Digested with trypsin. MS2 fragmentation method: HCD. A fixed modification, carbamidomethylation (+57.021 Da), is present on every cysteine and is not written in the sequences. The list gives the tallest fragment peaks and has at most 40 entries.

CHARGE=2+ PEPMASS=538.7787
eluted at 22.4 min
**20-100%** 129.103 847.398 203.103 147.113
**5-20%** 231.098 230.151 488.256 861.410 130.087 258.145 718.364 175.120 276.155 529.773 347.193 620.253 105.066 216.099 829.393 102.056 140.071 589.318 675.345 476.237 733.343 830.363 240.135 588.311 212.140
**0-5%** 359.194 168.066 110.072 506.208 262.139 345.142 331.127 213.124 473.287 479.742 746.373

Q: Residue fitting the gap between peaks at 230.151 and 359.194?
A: Gap of 129.043 observed, consistent with residue mass 129.043 for glutamate (E).

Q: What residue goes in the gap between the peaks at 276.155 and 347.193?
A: The step is 71.038; alanine (A) has residue mass 71.037 and matches it.

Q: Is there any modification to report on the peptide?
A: No modification to report.

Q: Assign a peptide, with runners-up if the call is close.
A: TKEELEAEK (99%)

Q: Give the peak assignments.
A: imm(E) 102.06, y1-H2O 129.10, y1-NH3 130.09, y1 147.11, b2-H2O 212.14, b2-NH3 213.12, b2 230.15, y2-H2O 258.15, y2 276.16, y3 347.19, b3 359.19, y4 476.24, y8-NH3²⁺ 479.74, y8²⁺ 488.26, parent-H2O²⁺ 529.77, y5 589.32, y6 718.36, y7-H2O 829.39, y7 847.40